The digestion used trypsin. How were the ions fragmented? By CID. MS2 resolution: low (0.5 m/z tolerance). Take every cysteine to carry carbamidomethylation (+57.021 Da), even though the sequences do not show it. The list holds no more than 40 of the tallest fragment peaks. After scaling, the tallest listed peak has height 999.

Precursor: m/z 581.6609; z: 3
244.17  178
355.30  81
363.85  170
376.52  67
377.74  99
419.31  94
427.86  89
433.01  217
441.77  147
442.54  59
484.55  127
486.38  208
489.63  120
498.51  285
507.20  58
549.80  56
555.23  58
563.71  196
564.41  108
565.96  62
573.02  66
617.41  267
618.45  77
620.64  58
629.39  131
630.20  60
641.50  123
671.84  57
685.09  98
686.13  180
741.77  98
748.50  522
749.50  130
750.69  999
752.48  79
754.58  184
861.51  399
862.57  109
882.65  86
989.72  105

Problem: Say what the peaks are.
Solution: 750.69 [b12 2+], 748.50 [y6], 861.51 [y7], 498.51 [b8 2+], 617.41 [y5], 433.01 [b7-H2O 2+], 486.38 [y4], 754.58 [b6], 686.13 [b11 2+], 244.17 [y2], 441.77 [b7 2+], 629.39 [b10 2+], 749.50 [y6 isotope], 641.50 [b5], 489.63 [b8-H2O 2+], 862.57 [y7 isotope], 989.72 [y8], 377.74 [b6 2+], 882.65 [b7], 355.30 [y3-H2O], 618.45 [y5 isotope], 620.64 [b10-H2O 2+]

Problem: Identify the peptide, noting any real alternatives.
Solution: KRNEILQLMMLEPK, confident

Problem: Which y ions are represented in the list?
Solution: y2, y4, y5, y6, y7 and y8.

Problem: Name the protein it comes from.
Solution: FeS assembly ATPase SufC (sufC, A0A0H3K7Q2), residues 153 to 166.